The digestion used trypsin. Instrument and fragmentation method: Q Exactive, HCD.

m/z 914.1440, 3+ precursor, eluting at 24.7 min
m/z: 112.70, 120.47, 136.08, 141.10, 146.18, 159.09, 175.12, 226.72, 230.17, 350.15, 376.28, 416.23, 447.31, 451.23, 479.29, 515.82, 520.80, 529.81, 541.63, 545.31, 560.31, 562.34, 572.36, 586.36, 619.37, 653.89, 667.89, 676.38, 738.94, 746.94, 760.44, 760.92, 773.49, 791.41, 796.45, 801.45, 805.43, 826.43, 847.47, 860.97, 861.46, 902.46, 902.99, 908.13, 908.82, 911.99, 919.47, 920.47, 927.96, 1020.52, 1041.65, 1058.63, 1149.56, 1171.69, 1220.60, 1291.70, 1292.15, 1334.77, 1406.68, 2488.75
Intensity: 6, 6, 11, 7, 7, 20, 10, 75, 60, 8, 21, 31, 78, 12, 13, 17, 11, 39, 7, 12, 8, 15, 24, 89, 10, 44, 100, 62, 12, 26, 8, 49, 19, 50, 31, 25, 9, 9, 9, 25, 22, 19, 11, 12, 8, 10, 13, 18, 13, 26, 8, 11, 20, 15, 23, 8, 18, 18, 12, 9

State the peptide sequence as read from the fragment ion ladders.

Since the precursor at m/z 914.1440 has charge 3+, its neutral mass is 2739.410 Da.

y ions, from the C-terminus, starting at water plus a proton (19.018):
y1 376.28: +357.26 = K(+229.16)
y2 447.31: +71.03 = A
y3 562.34: +115.03 = D
y4 619.37: +57.03 = G
y5 676.38: +57.01 = G
y6 791.41: +115.03 = D
y7 919.47: +128.06 = Q
y8 1020.52: +101.05 = T
y9 1149.56: +129.04 = E
y10 1220.60: +71.04 = A
y11 1406.68: +186.08 = W
Delta mass, final y ion to intact peptide (MH+): 1333.74 = a gap of unknown composition

Here is the b series, read from the N-terminus and starting from a proton (1.007):
b ion 416.23: +415.22 = a gap that may be W, or A + D, or E + G, after taking off the terminal +229.16 (this step gives no order)
b ion 773.49: +357.26 = K(+229.16)
b ion 1058.63: +285.14 = a gap that may be E + R, or V + W (this step gives no order)
b ion 1334.77: +276.14 = a gap that may be L/I + Y (this step gives no order)

Result: [415.22]K[+229.1629][285.14][276.14]WAETQDGGDAK[+229.1629], incomplete where a mass is shown.

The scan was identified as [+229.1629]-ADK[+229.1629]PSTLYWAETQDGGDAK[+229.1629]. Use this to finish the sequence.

Gap 415.22 -> [+229.1629]-AD (415.227)
Gap 285.14 -> PST (285.132)
Gap 276.14 -> LY (276.147)
Calculated mass 2739.432 Da; observed 2739.410 Da.

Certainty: 99%
Ion assignments:
  376.28 y1
  447.31 y2
  562.34 y3
  619.37 y4
  676.38 y5
  791.41 y6
  919.47 y7
  1020.52 y8
  1149.56 y9
  1220.60 y10
  1406.68 y11
  416.23 b2
  773.49 b3
  479.29 b5++
  1058.63 b6
  529.81 b6++
  1171.69 b7
  586.36 b7++
  1334.77 b8
  667.89 b8++
  760.92 b9++
  796.45 b10++
  860.97 b11++
  545.31 y3-NH3
  451.23 y7-H2O++
  520.80 b6-H2O++
  902.99 b12-NH3++
  908.13 precursor-H2O+++
  350.15 int YW
  136.08 imm(Y)
  159.09 imm(W)
  230.17 intact tag
  861.46 b11++ iso1